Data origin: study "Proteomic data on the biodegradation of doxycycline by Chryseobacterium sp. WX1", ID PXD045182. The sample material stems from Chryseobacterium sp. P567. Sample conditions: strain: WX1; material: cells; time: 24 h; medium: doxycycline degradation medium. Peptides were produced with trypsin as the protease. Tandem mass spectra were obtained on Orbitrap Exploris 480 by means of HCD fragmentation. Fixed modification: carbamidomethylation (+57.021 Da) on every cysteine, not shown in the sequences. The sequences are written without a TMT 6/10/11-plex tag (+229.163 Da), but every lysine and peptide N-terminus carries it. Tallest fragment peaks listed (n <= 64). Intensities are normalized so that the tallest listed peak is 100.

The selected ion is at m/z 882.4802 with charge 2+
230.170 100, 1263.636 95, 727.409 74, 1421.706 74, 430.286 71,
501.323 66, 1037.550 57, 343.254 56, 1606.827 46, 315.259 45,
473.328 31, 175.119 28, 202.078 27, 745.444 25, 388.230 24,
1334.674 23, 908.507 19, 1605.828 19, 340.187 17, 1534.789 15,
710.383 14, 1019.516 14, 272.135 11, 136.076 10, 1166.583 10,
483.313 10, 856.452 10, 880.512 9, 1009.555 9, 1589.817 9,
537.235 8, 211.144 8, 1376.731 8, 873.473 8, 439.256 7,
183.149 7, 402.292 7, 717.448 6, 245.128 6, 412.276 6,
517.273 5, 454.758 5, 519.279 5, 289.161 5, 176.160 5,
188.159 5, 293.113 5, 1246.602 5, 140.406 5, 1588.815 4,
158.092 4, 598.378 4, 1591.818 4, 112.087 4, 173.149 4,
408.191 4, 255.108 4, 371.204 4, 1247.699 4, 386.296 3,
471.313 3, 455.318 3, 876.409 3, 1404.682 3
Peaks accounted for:
- 230.17: whole tag
- 1263.64: y10
- 727.41: y6
- 1421.71: y12
- 430.29: b2
- 501.32: b3
- 1037.55: b7
- 343.25: b1
- 315.26: a1
- 473.33: a3
- 175.12: y1
- 745.44: b5
- 388.23: y3
- 1334.67: y11
- 908.51: b6
- 340.19: EPL internal
- 710.38: y6-NH3
- 1019.52: y8
- 272.14: y2-NH3
- 136.08: Y immonium
- 1166.58: y9
- 483.31: b3-H2O
- 856.45: y7
- 880.51: a6
- 1009.56: a7
- 537.24: PFYE internal
- 211.14: PL internal
- 1376.73: b10
- 873.47: precursor-H2O++
- 439.26: PLEV internal
- 183.15: PL-CO internal
- 402.29: a2
- 717.45: a5
- 245.13: PF internal
- 412.28: b2-H2O
- 517.27: y4
- 289.16: y2
- 293.11: YE internal
- 1246.60: y10-NH3
- 158.09: y1-NH3
- 598.38: b4
- 112.09: R-NH3 immonium
- 408.19: PFY internal
- 371.20: y3-NH3
- 1404.68: y12-NH3
Top hit: ISAPFYEPLEVNR
Confidence: 0.99
PTMs: only the fixed ones | Calculated monoisotopic mass: 1762.9457 Da | Mass error: +0.1 ppm | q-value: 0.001 | Protein match: Uncharacterized protein (EU348_12460, A0A411DNK4) | Protein positions: 261-273